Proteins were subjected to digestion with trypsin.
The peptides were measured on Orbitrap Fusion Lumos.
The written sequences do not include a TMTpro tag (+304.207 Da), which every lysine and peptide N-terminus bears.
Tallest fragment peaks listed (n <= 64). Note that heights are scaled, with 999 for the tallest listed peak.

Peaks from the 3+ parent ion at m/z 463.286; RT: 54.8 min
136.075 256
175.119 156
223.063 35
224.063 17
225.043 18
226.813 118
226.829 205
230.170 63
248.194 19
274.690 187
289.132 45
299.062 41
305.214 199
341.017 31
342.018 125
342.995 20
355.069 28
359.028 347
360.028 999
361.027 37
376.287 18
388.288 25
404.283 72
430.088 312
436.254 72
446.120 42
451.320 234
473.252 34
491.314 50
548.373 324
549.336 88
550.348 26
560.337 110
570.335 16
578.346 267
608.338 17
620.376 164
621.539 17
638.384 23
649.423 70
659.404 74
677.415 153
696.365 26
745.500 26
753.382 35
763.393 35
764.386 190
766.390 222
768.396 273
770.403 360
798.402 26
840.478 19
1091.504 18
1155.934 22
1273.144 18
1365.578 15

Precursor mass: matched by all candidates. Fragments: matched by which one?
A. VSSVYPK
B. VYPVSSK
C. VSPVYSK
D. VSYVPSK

A
b and y ions with a match: 8 for A, 2 for B, 3 for C and 3 for D.

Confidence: confident, 99%
Fragment matches: imm(Y) (136.075), y2²⁺ (274.690), whole tag (305.214), a1 (376.287), b1 (404.283), y1 (451.320), b2 (491.314), y2 (548.373), a3 (550.348), b3-H2O (560.337), b3 (578.346), a4 (649.423), b4-H2O (659.404), b4 (677.415), b5 (840.478)